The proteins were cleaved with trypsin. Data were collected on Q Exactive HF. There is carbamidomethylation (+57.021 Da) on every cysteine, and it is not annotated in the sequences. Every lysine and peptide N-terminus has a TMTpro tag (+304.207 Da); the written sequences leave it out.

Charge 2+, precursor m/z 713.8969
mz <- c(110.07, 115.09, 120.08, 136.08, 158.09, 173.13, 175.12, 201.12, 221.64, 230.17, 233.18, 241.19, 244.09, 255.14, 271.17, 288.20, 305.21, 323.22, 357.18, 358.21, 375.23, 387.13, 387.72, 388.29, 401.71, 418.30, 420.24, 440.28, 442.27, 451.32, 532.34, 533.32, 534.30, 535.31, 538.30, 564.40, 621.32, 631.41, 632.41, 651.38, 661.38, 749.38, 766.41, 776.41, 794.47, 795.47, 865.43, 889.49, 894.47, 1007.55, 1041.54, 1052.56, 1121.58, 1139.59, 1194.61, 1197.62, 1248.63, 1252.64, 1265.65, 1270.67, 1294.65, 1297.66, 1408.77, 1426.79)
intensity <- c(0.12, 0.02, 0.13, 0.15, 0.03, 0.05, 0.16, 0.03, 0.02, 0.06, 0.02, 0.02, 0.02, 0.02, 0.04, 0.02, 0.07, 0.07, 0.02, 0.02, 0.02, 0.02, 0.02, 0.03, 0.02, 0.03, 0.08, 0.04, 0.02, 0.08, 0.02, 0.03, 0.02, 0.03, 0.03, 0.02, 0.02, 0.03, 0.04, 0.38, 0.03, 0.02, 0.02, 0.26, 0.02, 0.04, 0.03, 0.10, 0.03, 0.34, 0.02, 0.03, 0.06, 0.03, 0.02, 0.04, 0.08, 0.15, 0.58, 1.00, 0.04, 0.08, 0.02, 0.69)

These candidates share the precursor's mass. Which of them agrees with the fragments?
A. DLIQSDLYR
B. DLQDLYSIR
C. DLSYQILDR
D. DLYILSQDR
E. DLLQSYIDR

Candidate B, DLQDLYSIR. Totals of matched b and y ions: 5 for A, 15 for B, 5 for C, 5 for D and 5 for E.

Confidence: 99%
Assigned peaks: [(136.08, "immonium Y"), (158.09, "y1-NH3"), (175.12, "y1"), (288.20, "y2"), (305.21, "cleaved tag"), (357.18, "internal-LQD"), (358.21, "y3-NH3"), (375.23, "y3"), (420.24, "b1"), (533.32, "b2"), (538.30, "y4"), (651.38, "y5"), (661.38, "b3"), (749.38, "y6-NH3"), (766.41, "y6"), (776.41, "b4"), (889.49, "b5"), (894.47, "y7"), (1007.55, "y8"), (1052.56, "b6"), (1121.58, "b7-H2O"), (1139.59, "b7"), (1426.79, "p")]